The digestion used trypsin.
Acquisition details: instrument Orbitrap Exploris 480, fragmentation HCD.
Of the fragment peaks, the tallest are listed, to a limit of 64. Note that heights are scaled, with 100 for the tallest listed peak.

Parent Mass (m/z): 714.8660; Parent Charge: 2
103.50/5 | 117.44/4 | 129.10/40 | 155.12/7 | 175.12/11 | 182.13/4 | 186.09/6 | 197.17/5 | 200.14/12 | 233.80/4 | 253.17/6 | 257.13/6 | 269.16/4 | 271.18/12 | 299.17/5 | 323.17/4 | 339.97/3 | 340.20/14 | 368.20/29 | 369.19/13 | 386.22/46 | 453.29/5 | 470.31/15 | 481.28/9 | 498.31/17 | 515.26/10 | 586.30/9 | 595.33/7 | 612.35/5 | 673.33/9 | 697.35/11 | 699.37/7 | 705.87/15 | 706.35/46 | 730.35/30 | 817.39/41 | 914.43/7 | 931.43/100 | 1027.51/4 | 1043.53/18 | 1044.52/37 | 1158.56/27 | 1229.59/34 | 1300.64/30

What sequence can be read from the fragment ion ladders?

The neutral mass calculated from the precursor m/z 714.8660 and charge 2+ is 1427.717 Da.

The y series is read from the C-terminus and starts from water plus a proton (19.018):
y1 175.12: +156.10 = R
y3 386.22: +211.10 = maybe N + P; order not shown
y4 515.26: +129.04 = E
y5 586.30: +71.04 = A
y6 673.33: +87.03 = S
y7 730.35: +57.02 = G
y8 817.39: +87.04 = S
y9 931.43: +114.04 = N
y10 1044.52: +113.09 = L/I
y11 1158.56: +114.04 = N
y12 1229.59: +71.03 = A
y13 1300.64: +71.05 = A
From the final y ion to the full peptide (MH+): 128.08 = K

The b series goes from the N-terminus, and its starting value is a proton (1.007):
b2 200.14: +199.13 = maybe A + K; order not shown
b3 271.18: +71.04 = A
b5 498.31: +227.13 = maybe A + R, or L/I + N, or Q + V; order not shown
b6 612.35: +114.04 = N
b(n) 1043.53: +431.18 = an unread stretch
Beyond the last b ion, up to the whole peptide (MH+, less water): 367.18 = an unread stretch

Together the steps give KAANLNSGSAE<gap 211.10>R, with each open stretch written as its mass. L is written for L/I.

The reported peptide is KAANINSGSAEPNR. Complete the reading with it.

PN weighs 211.096, for the gap of 211.10.
Calculated mass 1427.712 Da; observed 1427.717 Da.

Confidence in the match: almost certain, 99%
Matched peaks:
  175.12 y_1
  182.13 b_2-H2O
  186.09 int(AN)
  200.14 b_2
  253.17 b_3-H2O
  257.13 int(AAN)
  271.18 b_3
  299.17 int(ANI)
  368.20 b_4-NH3
  369.19 y_3-NH3
  386.22 y_3
  470.31 a_5
  481.28 b_5-NH3
  498.31 b_5
  515.26 y_4
  586.30 y_5
  595.33 b_6-NH3
  612.35 b_6
  673.33 y_6
  705.87 precursor-H2O^2+
  706.35 precursor-NH3^2+
  730.35 y_7
  817.39 y_8
  931.43 y_9
  1043.53 b_11
  1044.52 y_10
  1158.56 y_11
  1229.59 y_12
  1300.64 y_13